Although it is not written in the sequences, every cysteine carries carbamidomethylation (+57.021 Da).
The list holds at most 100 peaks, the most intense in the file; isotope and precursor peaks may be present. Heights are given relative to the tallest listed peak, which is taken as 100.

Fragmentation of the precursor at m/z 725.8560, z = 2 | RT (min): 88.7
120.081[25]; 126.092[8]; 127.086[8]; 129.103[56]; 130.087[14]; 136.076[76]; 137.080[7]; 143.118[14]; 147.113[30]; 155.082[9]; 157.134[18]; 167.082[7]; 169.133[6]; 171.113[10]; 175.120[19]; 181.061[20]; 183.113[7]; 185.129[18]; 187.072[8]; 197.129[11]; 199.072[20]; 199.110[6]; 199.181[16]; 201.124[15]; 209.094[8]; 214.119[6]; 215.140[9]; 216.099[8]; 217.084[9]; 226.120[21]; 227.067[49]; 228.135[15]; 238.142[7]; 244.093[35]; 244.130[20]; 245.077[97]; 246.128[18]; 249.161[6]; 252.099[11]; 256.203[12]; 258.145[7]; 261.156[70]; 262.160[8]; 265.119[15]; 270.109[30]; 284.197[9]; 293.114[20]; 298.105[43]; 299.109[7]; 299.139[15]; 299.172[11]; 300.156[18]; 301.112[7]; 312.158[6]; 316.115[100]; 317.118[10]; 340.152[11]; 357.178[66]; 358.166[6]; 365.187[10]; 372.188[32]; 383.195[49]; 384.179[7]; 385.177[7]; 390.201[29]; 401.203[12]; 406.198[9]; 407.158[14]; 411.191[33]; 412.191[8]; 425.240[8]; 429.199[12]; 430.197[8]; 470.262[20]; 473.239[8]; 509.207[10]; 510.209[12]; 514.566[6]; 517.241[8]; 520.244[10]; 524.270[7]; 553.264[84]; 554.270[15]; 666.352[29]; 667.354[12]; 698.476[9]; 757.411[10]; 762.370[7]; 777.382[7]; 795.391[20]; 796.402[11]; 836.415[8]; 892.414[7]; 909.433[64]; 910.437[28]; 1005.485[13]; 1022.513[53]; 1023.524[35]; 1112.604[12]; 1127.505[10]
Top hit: EDALLNEIYENK, firm
Modifications: none
Monoisotopic mass: 1449.6987 Da
Precursor mass error: -0.9 ppm
Cleavages seen: 10 of 11
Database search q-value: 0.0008
Assigned peaks: y1-H2O at 129.103 | y1-NH3 at 130.087 | Y immonium at 136.076 | Y immonium iso1 at 137.080 | y1 at 147.113 | internal AL-CO at 157.134 | internal AL at 185.129 | internal DA at 187.072 | internal NE-CO at 216.099 | a2 at 217.084 | b2-H2O at 227.067 | internal LN at 228.135 | internal NE at 244.093 | y2-NH3 at 244.130 | b2 at 245.077 | y2 at 261.156 | y2 iso1 at 262.160 | internal YE-CO at 265.119 | internal YE at 293.114 | b3-H2O at 298.105 | b3-H2O iso1 at 299.109 | internal DAL at 300.156 | b3 at 316.115 | b3 iso1 at 317.118 | internal LNE at 357.178 | y3-H2O at 372.188 | y3 at 390.201 | a4 at 401.203 | internal EIY at 406.198 | internal YEN at 407.158 | b4-H2O at 411.191 | b4-H2O iso1 at 412.191 | b4 at 429.199 | internal LLNE at 470.262 | internal NEIY at 520.244 | b5-H2O at 524.270 | y4 at 553.264 | y4 iso1 at 554.270 | y5 at 666.352 | y5 iso1 at 667.354 | y6-H2O at 777.382 | y6 at 795.391 | y7-NH3 at 892.414 | y7 at 909.433 | y7 iso1 at 910.437 | y8-NH3 at 1005.485 | y8 at 1022.513 | y8 iso1 at 1023.524

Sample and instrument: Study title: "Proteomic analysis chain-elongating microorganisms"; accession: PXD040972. Conditions of this sample: organism: Clostridium kluyveri-dominated enrichment culture; material: cell pellet; medium: mineral medium. Proteolysis was carried out with trypsin. Fragmentation: HCD; instrument: Q Exactive.